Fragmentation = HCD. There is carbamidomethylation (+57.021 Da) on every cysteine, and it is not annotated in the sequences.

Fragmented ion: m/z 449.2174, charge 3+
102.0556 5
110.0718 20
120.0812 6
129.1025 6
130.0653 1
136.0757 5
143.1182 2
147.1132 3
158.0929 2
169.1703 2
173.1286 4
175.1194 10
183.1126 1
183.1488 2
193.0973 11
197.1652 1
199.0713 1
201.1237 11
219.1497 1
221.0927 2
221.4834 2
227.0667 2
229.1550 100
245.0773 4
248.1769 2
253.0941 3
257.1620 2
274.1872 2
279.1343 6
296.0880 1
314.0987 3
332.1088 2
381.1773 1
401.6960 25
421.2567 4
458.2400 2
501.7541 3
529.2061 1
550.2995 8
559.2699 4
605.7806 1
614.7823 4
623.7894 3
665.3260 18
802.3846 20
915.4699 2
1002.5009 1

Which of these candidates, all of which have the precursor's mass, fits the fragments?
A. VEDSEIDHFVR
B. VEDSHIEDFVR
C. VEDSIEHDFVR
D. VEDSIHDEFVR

Answer: D, VEDSIHDEFVR. Looking at matched b and y ions, we get 9 for A, 10 for B, 11 for C and 13 for D.

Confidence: 0.99
Explained peaks:
175.12: y1
274.19: y2
421.26: y3
550.30: y4
665.33: y5
802.38: y6
401.70: y6++
915.47: y7
458.24: y7++
1002.50: y8
501.75: y8++
559.27: y9++
623.79: y10++
158.09: y1-NH3
257.16: y2-NH3
614.78: y10-H2O++
201.12: a2
227.07: int ED-H2O
245.08: int ED
253.09: int HD
314.10: int EDS-H2O
332.11: int EDS
529.21: int HDEF
102.06: Imm-E
110.07: Imm-H
120.08: Imm-F